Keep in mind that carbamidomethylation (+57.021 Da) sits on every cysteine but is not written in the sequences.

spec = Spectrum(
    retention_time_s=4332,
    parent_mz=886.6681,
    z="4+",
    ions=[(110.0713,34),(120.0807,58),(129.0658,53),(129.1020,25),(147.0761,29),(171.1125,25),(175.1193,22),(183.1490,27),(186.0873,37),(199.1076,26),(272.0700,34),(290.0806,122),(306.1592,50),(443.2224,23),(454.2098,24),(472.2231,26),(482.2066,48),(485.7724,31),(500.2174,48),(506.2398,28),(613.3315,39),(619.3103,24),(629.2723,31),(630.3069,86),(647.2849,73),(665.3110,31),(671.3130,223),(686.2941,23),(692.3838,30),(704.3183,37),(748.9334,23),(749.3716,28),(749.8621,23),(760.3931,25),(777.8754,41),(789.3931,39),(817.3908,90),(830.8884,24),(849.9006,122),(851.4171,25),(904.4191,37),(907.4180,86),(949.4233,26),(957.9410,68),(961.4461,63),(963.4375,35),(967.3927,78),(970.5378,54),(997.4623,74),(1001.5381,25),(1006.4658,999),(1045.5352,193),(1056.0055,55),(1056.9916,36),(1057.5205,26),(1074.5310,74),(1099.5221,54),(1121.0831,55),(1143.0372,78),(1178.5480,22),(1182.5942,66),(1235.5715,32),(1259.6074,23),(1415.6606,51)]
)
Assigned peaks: 175.12 [y1], 306.16 [y2], 506.24 [y4], 1045.54 [y9], 1182.59 [y10], 749.37 [y13++], 777.88 [y14++], 849.90 [y16++], 907.42 [y17++], 957.94 [y18++], 1006.47 [y19++], 671.31 [y19+++], 1056.01 [y20++], 1099.52 [y21++], 1143.04 [y22++], 1178.55 [y23++], 1235.57 [y24++], 290.08 [b2], 500.22 [b4], 647.28 [b5], 817.39 [b7], 904.42 [b8], 961.45 [b9], 1074.53 [b10], 1259.61 [b12], 949.42 [y18-NH3++], 997.46 [y19-H2O++], 272.07 [b2-H2O], 482.21 [b4-H2O], 629.27 [b5-H2O], 686.29 [b6-H2O], 1415.66 [b14-H2O], 472.22 [a4], 789.39 [a7], 171.11 [internal GL], 186.09 [internal NA], 199.11 [internal PT], 110.07 [Imm-H], 120.08 [Imm-F]
Possible peptides:
  ECPLFGLSGINASSVPTDGSGPSMHPSELIAEMR (very high, 99%)
PTMs: only the fixed ones; Precursor error: -1.3 ppm; Backbone bonds with an ion: 22 of 33; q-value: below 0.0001; From protein: Corepressor interacting with RBPJ 1 (CIR1, Q86X95); Organism: Homo sapiens; Observed mass: 3542.643 Da; Residues the ladder does not order: E1-C2, P3-L4, G6-L7, G19-S20, P22-M24, P26-I30, A31-E32

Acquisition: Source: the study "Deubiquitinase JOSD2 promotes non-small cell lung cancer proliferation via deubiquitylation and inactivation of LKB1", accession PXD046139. Species sampled: Homo sapiens. Conditions of this sample: material: cell lysate affinity pull-down. Digestion protease: trypsin. Data were collected with HCD fragmentation on Q Exactive Plus.